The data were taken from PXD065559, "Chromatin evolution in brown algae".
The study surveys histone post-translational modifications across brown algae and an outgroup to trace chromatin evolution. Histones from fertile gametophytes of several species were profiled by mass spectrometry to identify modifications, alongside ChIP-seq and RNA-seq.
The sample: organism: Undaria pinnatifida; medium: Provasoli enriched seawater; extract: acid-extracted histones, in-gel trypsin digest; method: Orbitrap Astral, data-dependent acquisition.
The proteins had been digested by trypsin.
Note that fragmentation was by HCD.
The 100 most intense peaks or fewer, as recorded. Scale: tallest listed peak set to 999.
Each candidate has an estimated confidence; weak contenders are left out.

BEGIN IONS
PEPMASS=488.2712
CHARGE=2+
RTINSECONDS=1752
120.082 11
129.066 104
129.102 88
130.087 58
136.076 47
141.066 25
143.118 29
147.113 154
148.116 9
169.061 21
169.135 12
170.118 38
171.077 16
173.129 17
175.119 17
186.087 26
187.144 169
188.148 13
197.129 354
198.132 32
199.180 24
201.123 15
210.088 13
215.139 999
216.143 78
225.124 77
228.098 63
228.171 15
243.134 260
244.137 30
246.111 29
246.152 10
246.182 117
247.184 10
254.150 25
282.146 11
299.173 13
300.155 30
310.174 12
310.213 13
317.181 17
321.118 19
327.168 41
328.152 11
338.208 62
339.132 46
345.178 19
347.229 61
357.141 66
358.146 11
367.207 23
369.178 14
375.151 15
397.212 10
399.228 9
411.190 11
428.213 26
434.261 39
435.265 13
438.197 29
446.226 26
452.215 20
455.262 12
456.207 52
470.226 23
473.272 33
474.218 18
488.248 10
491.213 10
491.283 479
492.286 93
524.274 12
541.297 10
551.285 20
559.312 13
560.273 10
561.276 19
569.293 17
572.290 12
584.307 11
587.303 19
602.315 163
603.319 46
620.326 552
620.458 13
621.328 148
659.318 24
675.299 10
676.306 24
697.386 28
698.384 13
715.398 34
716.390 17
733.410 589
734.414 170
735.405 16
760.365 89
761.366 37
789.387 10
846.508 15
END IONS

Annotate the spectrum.
y1-H2O (129.10), y1-NH3 (130.09), y1 (147.11), y1+i (148.12), int TV-CO (173.13), int TV (201.12), a2 (215.14), a2+i (216.14), b2-H2O (225.12), y2-H2O (228.17), b2 (243.13), b2+i (244.14), y2 (246.18), y2+i (247.18), int LEG-H2O (282.15), int LEG (300.16), b3-H2O (338.21), int GSTV (345.18), y3 (347.23), y7(2+) (367.21), int EGST (375.15), y4 (434.26), y4+i (435.27), y5-H2O (473.27), y5 (491.28), y5+i (492.29), b5-H2O (524.27), y6-H2O (602.32), y6-H2O+i (603.32), y6 (620.33), y6+i (621.33), y7-H2O (715.40), y7-NH3 (716.39), y7 (733.41), y7+i (734.41)

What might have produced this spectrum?
EILEGSTVK
Estimated confidence: 99%

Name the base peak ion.
Peak at m/z 215.139, assigned a2: the first 2 residues (EI), charge 1+, minus CO.

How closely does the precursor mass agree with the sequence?
Error in ppm: -0.6 (calculated m/z 488.2715).

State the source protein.
ATP synthase subunit alpha, chloroplastic (atpA, A0A0R6MAM5, Undaria pinnatifida), residues 90 to 98; number of other genes with the same peptide: 1.

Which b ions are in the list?
b2.